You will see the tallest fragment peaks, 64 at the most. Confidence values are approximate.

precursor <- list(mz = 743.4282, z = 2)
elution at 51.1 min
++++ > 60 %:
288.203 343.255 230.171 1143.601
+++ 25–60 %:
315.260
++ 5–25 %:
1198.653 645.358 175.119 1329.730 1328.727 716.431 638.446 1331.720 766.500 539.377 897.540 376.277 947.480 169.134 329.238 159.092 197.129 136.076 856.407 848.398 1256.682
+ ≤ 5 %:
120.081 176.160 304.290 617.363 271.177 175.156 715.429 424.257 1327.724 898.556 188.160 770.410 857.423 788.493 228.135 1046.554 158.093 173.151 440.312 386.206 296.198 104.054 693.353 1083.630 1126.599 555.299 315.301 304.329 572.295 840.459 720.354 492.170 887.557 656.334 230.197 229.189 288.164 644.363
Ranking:
  [TMT6plex]-LPVVQMWDLR	99%
Mods: a TMT 6/10/11-plex tag on the N-terminus
Mass error: +2.8 ppm
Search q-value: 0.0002
Taxon: Rattus norvegicus
Precursor neutral mass: 1484.842 Da
Order not fixed by the main ion series: none
Ions assigned: immonium M 104.054; y1-NH3 158.093; immonium W 159.092; int. PV-CO 169.134; y1 175.119; int. PV 197.129; int. VQ 228.135; intact tag 230.171; y2-NH3 271.177; y2 288.203; int. PVV 296.198; a1 315.260; b1 343.255; y3-NH3 386.206; int. PVVQ 424.257; b2 440.312; b3 539.377; int. PVVQM 555.299; y9 2+ 572.295; b4 638.446; y5 720.354; b5 766.500; y6 848.398; b6 897.540; y7 947.480; y8 1046.554; b7 1083.630; y9 1143.601; b8 1198.653

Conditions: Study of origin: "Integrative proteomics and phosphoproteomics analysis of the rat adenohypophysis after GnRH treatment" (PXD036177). Derived from Rattus norvegicus. The study asks how gonadotropin-releasing hormone (GnRH) stimulation changes protein abundance and protein phosphorylation in the rat adenohypophysis, in relation to FSH synthesis and secretion. Male rats received a GnRH analog (gonadorelin) or served as negative controls, three pooled replicates per group. Samples were TMT-labelled, combined, fractionated by high-pH HPLC and analysed for the proteome and an IMAC-enriched phosphoproteome. The sample: material: adenohypophysis; multiplexed conditions: negative control and GnRH (gonadorelin) treated. Proteins were proteolysed with trypsin. Recorded with HCD fragmentation (instrument: Q Exactive HF).